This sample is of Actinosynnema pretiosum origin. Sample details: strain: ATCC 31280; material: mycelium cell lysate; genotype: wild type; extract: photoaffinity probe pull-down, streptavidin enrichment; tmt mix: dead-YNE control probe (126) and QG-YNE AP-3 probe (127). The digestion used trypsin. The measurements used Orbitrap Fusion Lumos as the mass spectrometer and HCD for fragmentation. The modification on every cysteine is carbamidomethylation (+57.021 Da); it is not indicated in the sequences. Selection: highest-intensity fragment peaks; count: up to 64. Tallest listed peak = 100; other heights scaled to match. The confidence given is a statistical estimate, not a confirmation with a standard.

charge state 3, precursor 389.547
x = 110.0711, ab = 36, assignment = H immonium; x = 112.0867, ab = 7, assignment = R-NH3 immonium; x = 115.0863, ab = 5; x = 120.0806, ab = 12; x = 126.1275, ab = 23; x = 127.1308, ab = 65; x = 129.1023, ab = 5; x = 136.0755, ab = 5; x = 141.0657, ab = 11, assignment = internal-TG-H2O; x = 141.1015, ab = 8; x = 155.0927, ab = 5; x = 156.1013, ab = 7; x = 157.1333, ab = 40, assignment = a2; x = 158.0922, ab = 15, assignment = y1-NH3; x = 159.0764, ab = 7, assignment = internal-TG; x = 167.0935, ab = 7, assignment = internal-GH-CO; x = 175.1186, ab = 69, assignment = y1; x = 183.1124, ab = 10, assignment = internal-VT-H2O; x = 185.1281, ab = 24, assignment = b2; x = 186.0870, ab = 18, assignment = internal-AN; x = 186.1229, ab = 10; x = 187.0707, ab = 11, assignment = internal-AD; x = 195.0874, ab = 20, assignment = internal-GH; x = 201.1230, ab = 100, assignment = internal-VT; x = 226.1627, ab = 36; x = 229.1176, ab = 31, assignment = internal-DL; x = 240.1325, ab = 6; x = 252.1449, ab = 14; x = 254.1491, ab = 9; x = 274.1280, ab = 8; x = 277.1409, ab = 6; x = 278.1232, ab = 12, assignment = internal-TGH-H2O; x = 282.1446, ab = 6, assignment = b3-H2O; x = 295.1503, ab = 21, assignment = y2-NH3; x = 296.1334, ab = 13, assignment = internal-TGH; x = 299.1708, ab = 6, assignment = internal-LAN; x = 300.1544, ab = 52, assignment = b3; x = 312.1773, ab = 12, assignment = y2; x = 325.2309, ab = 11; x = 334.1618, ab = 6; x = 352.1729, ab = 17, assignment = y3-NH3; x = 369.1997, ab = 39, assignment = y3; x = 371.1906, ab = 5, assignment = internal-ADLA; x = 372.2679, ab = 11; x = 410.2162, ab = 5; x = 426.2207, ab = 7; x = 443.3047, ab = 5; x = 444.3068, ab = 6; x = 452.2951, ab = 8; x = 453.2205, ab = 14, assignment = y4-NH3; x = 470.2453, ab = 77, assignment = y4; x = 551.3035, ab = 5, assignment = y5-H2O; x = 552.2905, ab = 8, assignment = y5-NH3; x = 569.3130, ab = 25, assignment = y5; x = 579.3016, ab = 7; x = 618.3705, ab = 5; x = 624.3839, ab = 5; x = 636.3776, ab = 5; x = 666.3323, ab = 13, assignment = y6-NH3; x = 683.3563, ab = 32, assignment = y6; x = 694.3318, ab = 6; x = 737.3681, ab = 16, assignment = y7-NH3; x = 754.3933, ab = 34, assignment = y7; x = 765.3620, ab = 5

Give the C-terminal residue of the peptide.
Arginine, symbol R.

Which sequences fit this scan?
LADLANVTGHR
P(correct): 99%

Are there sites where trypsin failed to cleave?
None were missed.

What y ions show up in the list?
y1, y2, y3, y4, y5, y6 and y7.

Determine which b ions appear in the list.
b2 and b3.

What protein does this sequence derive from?
Probable cytosol aminopeptidase (pepA, A0AA45LB24), residues 424 to 434.